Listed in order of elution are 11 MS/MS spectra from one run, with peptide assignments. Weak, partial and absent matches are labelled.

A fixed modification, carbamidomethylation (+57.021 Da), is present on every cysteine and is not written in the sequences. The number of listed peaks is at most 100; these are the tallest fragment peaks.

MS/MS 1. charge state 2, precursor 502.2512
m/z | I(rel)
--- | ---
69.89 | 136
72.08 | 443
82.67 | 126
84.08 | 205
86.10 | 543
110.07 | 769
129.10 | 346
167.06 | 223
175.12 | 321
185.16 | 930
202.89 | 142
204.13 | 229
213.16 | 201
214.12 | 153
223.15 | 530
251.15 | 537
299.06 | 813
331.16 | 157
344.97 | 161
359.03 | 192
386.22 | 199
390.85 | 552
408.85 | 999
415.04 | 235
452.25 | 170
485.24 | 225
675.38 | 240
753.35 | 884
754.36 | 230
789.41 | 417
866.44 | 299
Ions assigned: 175.12: y1+ +R; 753.35: y6+; 866.44: y7+ +L; 251.15: b2+ +HL; 223.15: a2+; 86.10: imm L/I; 110.07: imm H
Candidates, best first:
- HLAETYNR (fairly high, 90%)

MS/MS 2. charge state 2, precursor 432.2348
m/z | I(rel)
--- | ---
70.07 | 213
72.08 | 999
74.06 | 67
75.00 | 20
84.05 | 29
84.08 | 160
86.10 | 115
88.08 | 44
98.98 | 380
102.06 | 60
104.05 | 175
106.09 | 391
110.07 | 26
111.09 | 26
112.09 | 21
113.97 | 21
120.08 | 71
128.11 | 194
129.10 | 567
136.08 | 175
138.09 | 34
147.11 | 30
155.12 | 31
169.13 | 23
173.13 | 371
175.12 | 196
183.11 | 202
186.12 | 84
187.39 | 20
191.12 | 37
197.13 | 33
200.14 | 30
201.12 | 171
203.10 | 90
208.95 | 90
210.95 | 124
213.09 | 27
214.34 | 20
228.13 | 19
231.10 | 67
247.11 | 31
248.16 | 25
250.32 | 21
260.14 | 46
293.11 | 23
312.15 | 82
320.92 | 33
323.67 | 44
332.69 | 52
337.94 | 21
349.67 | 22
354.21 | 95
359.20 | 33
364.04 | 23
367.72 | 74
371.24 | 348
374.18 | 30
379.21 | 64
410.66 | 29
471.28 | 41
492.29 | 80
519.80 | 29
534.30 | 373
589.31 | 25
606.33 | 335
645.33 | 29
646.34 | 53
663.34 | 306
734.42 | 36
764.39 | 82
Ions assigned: 175.12: y1+ +R; 371.24: y3+ +PV; 534.30: y4+ +Y; 663.34: y5+ +E; 764.39: y6+ +T; 201.12: b2+ +VT; 354.21: y3-NH3+; 645.33: y5-H2O+; 374.18: y6-NH3++; 183.11: b2-H2O+; 312.15: b3-H2O+; 173.13: a2+; 169.13: int(PV-CO); 197.13: int(PV); 203.10: int(TE-CO); 213.09: int(TE-H2O); 231.10: int(TE); 293.11: int(EY); 70.07: imm P; 72.08: imm V; 74.06: imm T; 84.05: imm E-H2O; 102.06: imm E; 112.09: imm R-NH3; 136.08: imm Y
Candidates, best first:
- VTEYPVR (high, 99%)

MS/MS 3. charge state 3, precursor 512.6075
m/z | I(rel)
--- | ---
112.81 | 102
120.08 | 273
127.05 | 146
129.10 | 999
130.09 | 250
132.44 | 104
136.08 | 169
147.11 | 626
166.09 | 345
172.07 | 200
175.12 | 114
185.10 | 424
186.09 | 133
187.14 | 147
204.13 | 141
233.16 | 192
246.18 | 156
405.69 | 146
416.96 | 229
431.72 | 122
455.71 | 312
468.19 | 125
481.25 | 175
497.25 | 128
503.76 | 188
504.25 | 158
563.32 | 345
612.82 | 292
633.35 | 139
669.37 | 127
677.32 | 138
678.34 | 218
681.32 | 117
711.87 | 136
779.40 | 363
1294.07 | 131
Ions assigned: 147.11: y1+ +K; 246.18: y2+ +V; 633.35: y10++; 172.07: b2+ +GN; 677.32: b6+; 129.10: y1-H2O+; 130.09: y1-NH3+; 136.08: imm Y
Candidates, best first:
- GNVKDYLQKDEVK (fairly high, 90%)

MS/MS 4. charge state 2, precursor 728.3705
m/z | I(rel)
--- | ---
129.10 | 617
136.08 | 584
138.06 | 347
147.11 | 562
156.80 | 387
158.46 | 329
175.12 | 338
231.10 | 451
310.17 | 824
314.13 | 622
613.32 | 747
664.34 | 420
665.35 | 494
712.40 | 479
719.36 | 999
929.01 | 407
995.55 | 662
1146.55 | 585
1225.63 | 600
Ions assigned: 147.11: y1+ +K; 310.17: y2+ +Y; 995.55: y8+; 1225.63: y10+ +TE; 613.32: y10++; 231.10: b2+ +ET; 1146.55: b10+; 129.10: y1-H2O+; 314.13: b3-H2O+; 719.36: precursor-H2O++; 136.08: imm Y
Candidates, best first:
- ETTETVDRITYK (fairly high, 85%)

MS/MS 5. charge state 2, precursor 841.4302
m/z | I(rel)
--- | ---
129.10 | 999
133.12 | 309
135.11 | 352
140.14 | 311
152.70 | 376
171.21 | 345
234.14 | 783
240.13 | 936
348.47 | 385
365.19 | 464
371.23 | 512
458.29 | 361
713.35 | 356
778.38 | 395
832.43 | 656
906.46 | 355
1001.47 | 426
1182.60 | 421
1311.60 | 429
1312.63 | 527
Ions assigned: 234.14: y2+ +SK; 365.19: y3+ +M; 778.38: y7+; 906.46: y8+ +K; 1182.60: y10+ +EF; 1311.60: y11+ +E; 371.23: b3+ +EKL; 129.10: y1-H2O+; 240.13: b2-H2O+; 832.43: precursor-H2O++
Candidates, best first:
- EKLEEFKDQAVMSK (fairly high, 90%)

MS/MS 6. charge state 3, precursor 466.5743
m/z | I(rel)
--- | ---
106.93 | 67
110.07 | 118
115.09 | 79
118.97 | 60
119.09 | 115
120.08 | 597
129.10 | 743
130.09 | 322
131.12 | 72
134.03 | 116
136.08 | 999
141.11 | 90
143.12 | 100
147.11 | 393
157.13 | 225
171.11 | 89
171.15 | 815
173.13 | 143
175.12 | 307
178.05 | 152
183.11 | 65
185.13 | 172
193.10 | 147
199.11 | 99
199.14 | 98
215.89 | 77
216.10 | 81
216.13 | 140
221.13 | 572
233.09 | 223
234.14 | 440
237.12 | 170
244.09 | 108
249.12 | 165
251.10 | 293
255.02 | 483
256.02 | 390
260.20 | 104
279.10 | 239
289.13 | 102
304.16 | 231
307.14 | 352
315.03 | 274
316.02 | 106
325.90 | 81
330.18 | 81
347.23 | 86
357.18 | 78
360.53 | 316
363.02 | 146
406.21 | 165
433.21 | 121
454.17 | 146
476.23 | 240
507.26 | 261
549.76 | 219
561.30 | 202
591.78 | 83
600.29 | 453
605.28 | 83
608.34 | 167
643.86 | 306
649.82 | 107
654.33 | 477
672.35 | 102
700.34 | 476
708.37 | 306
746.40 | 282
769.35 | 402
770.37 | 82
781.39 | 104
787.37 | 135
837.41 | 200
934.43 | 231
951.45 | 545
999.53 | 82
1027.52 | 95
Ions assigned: 175.12: y1+ +R; 304.16: y2+ +E; 433.21: y3+ +E; 708.37: y5+ +FK; 951.45: y7+ +NE; 476.23: y7++; 549.76: y8++ +F; 600.29: y9++ +T; 649.82: y10++ +V; 199.14: b2+ +VV; 561.30: b5+ +TFN; 837.41: b7+ +EF; 934.43: y7-NH3+; 591.78: y9-NH3++; 171.15: a2+; 120.08: imm F
Candidates, best first:
- VVTFNEFKEER (high, 99%)
Likely interfering peptide: YDFTVCK, charge 2, m/z 466.71; its peaks: 147.11: y1+; 279.10: b2+; 307.14: y2+; 406.21: y3+; 507.26: y4+; 654.33: y5+; 769.35: y6+

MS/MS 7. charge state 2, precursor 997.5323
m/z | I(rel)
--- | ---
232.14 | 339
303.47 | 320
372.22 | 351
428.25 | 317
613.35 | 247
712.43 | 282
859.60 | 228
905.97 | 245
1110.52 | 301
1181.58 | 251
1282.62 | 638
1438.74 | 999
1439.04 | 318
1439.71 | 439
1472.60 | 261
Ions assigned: 232.14: y2+ +GR; 1181.58: y11+; 1282.62: y12+ +T; 1438.74: y14+ +GV; 428.25: b4+; 712.43: b7+ +KGV; 372.22: int(KDK)
Candidates, best first:
- ALKDKGVTAIAYETVSDGR (fairly high, 90%)

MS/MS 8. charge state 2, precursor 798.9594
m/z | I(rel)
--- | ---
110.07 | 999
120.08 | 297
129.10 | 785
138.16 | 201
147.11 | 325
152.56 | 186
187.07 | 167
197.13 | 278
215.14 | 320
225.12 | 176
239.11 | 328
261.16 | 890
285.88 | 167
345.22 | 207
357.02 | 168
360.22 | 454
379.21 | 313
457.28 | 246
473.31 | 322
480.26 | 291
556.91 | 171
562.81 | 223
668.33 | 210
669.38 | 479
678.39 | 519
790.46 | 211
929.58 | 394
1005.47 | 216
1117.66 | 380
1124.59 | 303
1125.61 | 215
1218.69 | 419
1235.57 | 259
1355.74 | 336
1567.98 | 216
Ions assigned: 147.11: y1+ +K; 261.16: y2+ +N; 360.22: y3+ +V; 473.31: y4+ +I; 929.58: y8+; 1117.66: y10+ +ST; 1218.69: y11+ +T; 1355.74: y12+ +H; 678.39: y12++; 379.21: b3+ +LQH; 480.26: b4+ +T; 668.33: b6+ +ST; 1124.59: b10+; 562.81: b10++; 129.10: y1-H2O+; 669.38: y12-H2O++; 225.12: b2-NH3+; 197.13: int(PV); 239.11: int(HT); 457.28: int(PVFL); 110.07: imm H; 120.08: imm F
Candidates, best first:
- LQHTSTPVFLIVNK (high, 99%)

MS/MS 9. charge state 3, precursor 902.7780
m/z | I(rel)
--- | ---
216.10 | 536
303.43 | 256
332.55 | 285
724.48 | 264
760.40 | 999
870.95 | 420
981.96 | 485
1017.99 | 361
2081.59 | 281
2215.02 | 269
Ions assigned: 760.40: y6+; 981.96: y17++; 216.10: b2+ +SQ
Candidates, best first:
- SQSGSIIAGLYGM[+15.9949]DSHNIVPIKDCK (low, 60%)

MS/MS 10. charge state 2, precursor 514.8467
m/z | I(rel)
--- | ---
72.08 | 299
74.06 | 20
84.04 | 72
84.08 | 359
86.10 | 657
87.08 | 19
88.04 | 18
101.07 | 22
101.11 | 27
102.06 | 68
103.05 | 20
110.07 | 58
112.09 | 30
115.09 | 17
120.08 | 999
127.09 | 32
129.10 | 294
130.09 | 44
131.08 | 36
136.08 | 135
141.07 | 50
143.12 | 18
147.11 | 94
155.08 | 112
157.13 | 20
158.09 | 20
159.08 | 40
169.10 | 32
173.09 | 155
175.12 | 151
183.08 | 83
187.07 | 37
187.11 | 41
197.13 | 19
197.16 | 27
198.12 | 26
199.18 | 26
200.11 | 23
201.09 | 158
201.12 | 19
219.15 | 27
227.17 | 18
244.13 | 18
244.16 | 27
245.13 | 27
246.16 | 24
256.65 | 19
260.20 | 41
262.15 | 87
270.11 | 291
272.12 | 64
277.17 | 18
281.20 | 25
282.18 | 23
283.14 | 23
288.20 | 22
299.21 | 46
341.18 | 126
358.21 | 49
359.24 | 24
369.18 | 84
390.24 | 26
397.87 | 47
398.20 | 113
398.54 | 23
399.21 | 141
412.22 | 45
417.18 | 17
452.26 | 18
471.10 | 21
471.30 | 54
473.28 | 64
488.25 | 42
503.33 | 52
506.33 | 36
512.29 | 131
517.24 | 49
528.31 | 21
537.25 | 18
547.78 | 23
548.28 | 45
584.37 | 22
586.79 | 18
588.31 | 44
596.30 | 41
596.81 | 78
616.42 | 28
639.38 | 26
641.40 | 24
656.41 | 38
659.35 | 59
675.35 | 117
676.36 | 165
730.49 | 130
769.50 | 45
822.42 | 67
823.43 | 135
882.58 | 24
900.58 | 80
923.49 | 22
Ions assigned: 147.11: y1+ +K; 260.20: y2+ +L; 730.49: y6+; 900.58: y8+ +GL; 299.21: b3+ +KGL; 656.41: b6+ +PFL; 769.50: b7+ +L; 882.58: b8+ +L; 129.10: y1-H2O+; 130.09: y1-NH3+; 169.10: b2-NH3+; 281.20: b3-H2O+; 282.18: b3-NH3+; 639.38: b6-NH3+; 101.11: a1+; 506.33: precursor-NH3++; 358.21: int(LPF); 471.30: int(LPFL); 84.08: imm K-NH3; 86.10: imm L/I; 120.08: imm F
Candidates, best first:
- KGLPFLLLK (high, 99%)
Likely interfering peptide: EAFPGDVFYLHSR, charge 3, m/z 513.25; its peaks: 175.12: y1+; 201.09: b2+; 262.15: y2+; 399.21: y3+; 512.29: y4+; 675.35: y5+; 822.42: y6+

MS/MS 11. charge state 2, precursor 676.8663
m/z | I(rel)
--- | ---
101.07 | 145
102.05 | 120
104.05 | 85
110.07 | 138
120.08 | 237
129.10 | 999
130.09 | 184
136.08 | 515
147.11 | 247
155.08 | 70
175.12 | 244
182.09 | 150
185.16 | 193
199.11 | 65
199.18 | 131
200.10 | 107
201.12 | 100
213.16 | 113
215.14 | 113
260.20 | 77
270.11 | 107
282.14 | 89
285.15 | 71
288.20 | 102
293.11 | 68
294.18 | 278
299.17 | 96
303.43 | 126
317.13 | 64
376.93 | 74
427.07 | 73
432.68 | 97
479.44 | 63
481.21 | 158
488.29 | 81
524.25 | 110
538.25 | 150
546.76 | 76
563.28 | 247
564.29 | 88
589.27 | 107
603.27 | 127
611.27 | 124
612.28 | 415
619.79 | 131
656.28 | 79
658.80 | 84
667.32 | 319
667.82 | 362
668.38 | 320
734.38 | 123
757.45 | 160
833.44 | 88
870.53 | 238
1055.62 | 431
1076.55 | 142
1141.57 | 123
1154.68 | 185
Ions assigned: 175.12: y1+ +R; 288.20: y2+ +I; 833.44: y7+; 213.16: b2+ +VL; 734.38: b7+; 185.16: a2+; 104.05: imm M; 136.08: imm Y
Candidates, best first:
- VLSGYVDAIM[+15.9949]IR (fairly high, 90%)

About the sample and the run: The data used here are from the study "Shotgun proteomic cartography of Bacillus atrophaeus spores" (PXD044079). The sample was sourced from Bacillus atrophaeus ATCC 9372. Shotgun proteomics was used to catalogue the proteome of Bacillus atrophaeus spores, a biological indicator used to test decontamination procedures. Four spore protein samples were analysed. Sample conditions: strain: ATCC 9372; material: spores; extract: SDS-PAGE single band, trypsin digest. Digestion protease: trypsin. Acquisition was done on Q Exactive HF.